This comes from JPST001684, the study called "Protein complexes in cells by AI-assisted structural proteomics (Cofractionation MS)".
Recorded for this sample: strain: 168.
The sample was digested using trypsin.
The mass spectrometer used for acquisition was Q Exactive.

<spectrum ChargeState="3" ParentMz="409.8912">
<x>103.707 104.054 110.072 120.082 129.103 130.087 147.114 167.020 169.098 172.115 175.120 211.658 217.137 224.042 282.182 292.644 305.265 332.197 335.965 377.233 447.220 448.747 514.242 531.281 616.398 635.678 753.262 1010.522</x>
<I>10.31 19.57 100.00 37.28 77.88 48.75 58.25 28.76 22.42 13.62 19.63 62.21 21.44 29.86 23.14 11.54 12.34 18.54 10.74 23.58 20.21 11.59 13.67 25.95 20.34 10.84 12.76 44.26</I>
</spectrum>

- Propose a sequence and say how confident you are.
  {"LRFNLHDNAK": 0.99}

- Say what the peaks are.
  110.07 = Imm-H; 120.08 = Imm-F; 129.10 = y1-H2O; 130.09 = y1-NH3; 147.11 = y1; 292.64 = y5++; 332.20 = y3; 447.22 = y4; 448.75 = b7++; 1010.52 = b8